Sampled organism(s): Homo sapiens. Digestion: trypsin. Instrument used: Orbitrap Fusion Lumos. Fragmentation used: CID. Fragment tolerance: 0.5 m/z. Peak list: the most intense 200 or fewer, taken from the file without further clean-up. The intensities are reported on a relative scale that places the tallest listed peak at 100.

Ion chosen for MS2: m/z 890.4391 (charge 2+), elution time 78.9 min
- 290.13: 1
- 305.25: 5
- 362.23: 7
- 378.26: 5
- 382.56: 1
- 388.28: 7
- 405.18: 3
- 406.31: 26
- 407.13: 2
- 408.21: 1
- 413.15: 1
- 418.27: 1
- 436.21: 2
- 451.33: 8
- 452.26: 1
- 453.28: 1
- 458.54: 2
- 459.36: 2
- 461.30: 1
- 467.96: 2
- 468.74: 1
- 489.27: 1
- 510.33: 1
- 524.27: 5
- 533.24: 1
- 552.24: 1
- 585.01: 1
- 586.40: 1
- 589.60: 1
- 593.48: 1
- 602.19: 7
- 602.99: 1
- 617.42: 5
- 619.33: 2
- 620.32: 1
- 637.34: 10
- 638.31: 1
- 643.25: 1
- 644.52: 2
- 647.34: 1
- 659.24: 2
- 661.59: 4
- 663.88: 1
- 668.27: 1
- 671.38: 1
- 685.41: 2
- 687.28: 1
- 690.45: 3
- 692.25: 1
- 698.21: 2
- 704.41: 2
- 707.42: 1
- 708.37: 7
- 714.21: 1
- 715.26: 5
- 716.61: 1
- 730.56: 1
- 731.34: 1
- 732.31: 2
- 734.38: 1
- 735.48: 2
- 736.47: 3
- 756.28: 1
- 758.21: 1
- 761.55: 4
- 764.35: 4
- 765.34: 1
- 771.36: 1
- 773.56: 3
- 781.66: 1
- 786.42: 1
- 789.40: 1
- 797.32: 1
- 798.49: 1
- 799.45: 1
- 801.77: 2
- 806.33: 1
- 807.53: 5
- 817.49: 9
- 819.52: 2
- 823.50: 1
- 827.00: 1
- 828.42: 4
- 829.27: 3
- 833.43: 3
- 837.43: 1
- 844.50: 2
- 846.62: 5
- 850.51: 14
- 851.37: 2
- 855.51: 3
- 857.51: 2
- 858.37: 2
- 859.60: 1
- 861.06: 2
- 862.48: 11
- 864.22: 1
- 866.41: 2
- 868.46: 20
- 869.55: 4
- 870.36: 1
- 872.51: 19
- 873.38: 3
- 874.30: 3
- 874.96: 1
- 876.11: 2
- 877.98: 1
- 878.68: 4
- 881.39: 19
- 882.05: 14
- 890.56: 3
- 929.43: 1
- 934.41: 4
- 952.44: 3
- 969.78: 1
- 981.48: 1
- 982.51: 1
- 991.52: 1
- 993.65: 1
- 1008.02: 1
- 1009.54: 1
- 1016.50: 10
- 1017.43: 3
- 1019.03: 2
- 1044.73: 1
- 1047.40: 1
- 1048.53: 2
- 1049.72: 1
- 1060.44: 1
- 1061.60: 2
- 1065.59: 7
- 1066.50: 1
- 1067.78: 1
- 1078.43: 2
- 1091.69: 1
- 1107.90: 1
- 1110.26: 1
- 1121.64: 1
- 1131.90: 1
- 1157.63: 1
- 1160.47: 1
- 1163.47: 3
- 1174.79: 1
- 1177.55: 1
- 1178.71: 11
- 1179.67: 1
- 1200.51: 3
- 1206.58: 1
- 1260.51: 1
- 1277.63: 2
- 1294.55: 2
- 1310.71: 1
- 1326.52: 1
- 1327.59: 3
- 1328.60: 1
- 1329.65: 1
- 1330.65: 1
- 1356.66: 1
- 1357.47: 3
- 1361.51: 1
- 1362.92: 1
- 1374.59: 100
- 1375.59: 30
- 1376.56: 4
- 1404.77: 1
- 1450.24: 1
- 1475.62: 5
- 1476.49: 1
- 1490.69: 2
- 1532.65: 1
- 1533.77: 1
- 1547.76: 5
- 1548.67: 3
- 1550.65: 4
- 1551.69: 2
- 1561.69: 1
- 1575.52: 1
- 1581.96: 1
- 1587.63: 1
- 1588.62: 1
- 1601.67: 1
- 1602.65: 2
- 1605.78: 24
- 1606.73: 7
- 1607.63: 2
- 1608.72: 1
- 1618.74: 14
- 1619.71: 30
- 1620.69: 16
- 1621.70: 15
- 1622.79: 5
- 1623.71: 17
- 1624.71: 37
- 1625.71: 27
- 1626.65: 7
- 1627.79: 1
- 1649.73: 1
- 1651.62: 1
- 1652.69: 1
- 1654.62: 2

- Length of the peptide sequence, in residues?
  It contains 12 residues.

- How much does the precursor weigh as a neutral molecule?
  Taking the proton mass 1.00728 off the m/z and then multiplying by 2 gives 1778.864 Da.

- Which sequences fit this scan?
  {"[+304.2071]-TPNFSTLLC[+45.9877]YDR": "confident, 99%"}

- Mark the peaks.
  378.26 a1, 406.31 b1, 407.13 b1 13C, 602.19 y4, 602.99 y4 13C, 617.42 b3, 715.26 y5, 736.47 a4, 764.35 b4, 765.34 b4 13C, 828.42 y6, 829.27 y6 13C, 833.43 b5-H2O, 881.39 p-H2O 2+, 952.44 b6, 1016.50 y8, 1017.43 y8 13C, 1065.59 b7, 1066.50 b7 13C, 1163.47 y9, 1178.71 b8, 1179.67 b8 13C, 1327.59 b9, 1328.60 b9 13C, 1374.59 y11, 1375.59 y11 13C, 1490.69 b10, 1605.78 b11, 1606.73 b11 13C